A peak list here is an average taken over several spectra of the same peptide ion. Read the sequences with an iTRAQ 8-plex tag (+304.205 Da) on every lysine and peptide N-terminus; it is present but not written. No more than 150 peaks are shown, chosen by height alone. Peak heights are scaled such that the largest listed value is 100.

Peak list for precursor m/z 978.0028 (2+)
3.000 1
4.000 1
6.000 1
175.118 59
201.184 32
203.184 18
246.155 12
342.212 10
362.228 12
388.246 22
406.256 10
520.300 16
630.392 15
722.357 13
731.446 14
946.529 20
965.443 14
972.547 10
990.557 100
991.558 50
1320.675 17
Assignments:
* 175.118 = y(1)
* 246.155 = y(2)
* 342.212 = y(3)-17
* 406.256 = b(1)
* 520.300 = b(2)
* 630.392 = y(6)
* 722.357 = b(4)
* 731.446 = y(7)
* 965.443 = b(7)
* 972.547 = y(10)-18
* 990.557 = y(10)
* 991.558 = y(10)+i
* 1320.675 = y(14)
Matches: {"TNDSAGDGTTTASILAR": "99%"}
Mods: only the fixed ones
Molecular formula: C72[13C]7H135N24[15N]O32
Monoisotopic mass: 1953.9910 Da
Bond coverage: 9 of 16
Organism: Arabidopsis thaliana
Residues whose order the peaks leave open: A5-D7, G8-T10, A12-L15

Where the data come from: The biological material was derived from Arabidopsis thaliana. Fragmentation = HCD.